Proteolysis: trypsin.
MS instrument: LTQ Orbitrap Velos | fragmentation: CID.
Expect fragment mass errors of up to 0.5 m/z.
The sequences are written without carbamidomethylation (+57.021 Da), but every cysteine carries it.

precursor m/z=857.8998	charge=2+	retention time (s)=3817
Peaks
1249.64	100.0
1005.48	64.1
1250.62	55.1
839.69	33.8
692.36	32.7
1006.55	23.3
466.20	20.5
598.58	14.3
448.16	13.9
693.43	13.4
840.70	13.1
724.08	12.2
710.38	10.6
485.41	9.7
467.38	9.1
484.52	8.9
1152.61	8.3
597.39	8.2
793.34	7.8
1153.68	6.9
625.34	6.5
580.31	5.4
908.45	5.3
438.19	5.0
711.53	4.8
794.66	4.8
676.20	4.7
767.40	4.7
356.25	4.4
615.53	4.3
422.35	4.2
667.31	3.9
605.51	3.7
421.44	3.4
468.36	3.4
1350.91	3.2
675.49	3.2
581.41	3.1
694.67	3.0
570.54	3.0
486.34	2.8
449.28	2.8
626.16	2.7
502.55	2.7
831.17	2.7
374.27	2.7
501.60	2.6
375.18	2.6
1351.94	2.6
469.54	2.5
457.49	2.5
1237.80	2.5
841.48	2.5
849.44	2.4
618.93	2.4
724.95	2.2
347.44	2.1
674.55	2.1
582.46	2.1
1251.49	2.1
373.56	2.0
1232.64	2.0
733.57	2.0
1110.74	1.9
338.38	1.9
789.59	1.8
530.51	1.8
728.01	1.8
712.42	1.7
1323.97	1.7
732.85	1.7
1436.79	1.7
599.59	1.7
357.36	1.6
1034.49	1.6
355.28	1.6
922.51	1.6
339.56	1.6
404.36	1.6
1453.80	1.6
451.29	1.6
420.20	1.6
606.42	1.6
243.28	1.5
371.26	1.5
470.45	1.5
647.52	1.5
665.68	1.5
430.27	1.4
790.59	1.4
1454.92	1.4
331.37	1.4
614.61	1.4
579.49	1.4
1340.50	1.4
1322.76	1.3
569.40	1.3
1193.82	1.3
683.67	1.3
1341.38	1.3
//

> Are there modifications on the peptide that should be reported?
The answer is no.

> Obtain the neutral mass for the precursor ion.
M = (m/z − 1.00728) × 2 = 1713.785 Da.

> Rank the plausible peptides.
YSNTPFPDTSTELSR
Reliability: 99%

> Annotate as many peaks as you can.
- a4+, 438.19
- b4-H2O+, 448.16
- b4+, 466.20
- y11++, 625.34
- y6+, 692.36
- y6+ isotope, 693.43
- b6+, 710.38
- b6+ isotope, 711.53
- y13-H2O++, 724.08
- y7+, 793.34
- y8+, 908.45
- y9+, 1005.48
- y9+ isotope, 1006.55
- y10+, 1152.61
- y10+ isotope, 1153.68
- y11-NH3+, 1232.64
- y11+, 1249.64
- y11+ isotope, 1250.62

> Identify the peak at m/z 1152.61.
At m/z 1152.61 the ion is y10+, which denotes the last 10 residues (FPDTSTELSR), charge 1+.